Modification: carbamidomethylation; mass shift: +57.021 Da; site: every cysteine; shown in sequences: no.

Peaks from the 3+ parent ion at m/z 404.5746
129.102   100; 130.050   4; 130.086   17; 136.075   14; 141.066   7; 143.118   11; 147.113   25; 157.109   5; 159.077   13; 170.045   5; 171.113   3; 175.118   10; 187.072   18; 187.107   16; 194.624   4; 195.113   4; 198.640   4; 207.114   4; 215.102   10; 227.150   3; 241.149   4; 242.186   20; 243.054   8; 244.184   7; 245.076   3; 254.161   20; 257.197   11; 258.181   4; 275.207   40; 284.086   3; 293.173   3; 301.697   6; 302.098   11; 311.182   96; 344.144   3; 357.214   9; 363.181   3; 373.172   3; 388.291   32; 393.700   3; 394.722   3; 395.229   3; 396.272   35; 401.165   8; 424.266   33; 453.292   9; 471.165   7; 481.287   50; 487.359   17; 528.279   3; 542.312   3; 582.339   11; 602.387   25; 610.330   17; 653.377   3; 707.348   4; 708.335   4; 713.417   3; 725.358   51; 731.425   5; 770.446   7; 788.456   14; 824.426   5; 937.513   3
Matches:
* RPGIGEDVIKK (very strong, 99%)
Error: -1.2 ppm
Cleavages seen: 9 of 10
Protein: Smr protein/MutS2 C-terminal (Rmet_0683, Q1LQK7)
Residues: 117-127
Species: Cupriavidus metallidurans
Neutral mass: 1210.702 Da
Residues whose order the peaks leave open: R1-P2
Assignments:
* 129.102 = y1-H2O
* 130.086 = y1-NH3
* 143.118 = GI-CO internal
* 147.113 = y1
* 159.077 = GE-CO internal
* 171.113 = GI internal
* 187.072 = GE internal
* 187.107 = DV-CO internal
* 215.102 = DV internal
* 241.149 = b5 2+
* 242.186 = IK internal
* 244.184 = y4 2+
* 245.076 = ED internal
* 254.161 = b2
* 257.197 = y2-H2O
* 258.181 = y2-NH3
* 275.207 = y2
* 284.086 = GED-H2O internal
* 293.173 = b3-H2O
* 301.697 = y5 2+
* 302.098 = GED internal
* 311.182 = b3
* 344.144 = EDV internal
* 357.214 = y6-H2O 2+
* 363.181 = b7 2+
* 388.291 = y3
* 396.272 = a4
* 401.165 = GEDV internal
* 424.266 = b4
* 453.292 = a5
* 481.287 = b5
* 487.359 = y4
* 582.339 = a6
* 602.387 = y5
* 610.330 = b6
* 707.348 = b7-H2O
* 708.335 = b7-NH3
* 713.417 = y6-H2O
* 725.358 = b7
* 731.425 = y6
* 770.446 = y7-H2O
* 788.456 = y7
* 824.426 = b8
* 937.513 = b9

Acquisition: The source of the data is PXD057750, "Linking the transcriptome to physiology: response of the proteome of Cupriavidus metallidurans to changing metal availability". Origin (species): Cupriavidus metallidurans CH34. Conditions of this sample: medium: Tris-buffered mineral salt medium with sodium gluconate. Digestion protease: trypsin. MS/MS on Orbitrap Exploris 480, fragmentation by HCD.